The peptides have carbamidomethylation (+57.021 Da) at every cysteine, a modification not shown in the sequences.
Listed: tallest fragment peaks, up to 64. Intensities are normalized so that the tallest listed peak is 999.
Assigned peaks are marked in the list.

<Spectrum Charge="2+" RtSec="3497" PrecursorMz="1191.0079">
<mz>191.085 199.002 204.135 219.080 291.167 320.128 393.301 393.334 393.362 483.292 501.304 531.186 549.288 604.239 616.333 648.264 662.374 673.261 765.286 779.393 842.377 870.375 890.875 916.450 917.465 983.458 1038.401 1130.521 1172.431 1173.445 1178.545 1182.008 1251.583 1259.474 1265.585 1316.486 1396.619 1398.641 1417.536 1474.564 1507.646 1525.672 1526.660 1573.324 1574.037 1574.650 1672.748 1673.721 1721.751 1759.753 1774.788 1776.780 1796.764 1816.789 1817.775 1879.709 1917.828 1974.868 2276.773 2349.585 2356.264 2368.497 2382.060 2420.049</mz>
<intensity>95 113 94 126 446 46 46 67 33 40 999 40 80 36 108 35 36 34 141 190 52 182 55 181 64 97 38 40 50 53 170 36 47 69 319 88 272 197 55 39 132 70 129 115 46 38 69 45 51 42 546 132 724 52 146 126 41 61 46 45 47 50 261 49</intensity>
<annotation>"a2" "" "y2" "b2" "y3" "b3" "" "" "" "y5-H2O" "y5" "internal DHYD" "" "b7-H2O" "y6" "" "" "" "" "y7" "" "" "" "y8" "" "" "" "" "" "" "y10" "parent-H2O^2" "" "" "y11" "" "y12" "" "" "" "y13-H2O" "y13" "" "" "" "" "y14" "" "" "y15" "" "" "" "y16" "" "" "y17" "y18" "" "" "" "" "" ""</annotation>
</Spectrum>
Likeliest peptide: SMTSGTGSFEMSFDHYDPISGK
Certainty: very strong
Not ruled out: none
Molecular formula: C102H149N25O37S2; Monoisotopic mass: 2379.9988 Da; Explained intensity: 46%; Observed mass: 2380.001 Da; Order not shown by the fragments: S1-M2, F13-D14, P18-I19, G21-K22
Apparently also in the isolation window: GFVQDDAHIFCTEAQISSEVK (2+, m/z 1191.06): y5 549.288, y6 662.374, b8 870.375, b9 983.458, b10 1130.521, y11 1251.583

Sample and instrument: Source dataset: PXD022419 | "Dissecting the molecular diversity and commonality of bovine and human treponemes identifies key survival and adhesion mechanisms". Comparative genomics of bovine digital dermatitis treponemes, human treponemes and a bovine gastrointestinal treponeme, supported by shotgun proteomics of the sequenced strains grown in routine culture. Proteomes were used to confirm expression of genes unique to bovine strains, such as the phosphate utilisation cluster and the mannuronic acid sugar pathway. Conditions of this sample: organism: Treponema phagedenis; material: cell pellet. Cleavage enzyme: trypsin. Data were collected on Q Exactive.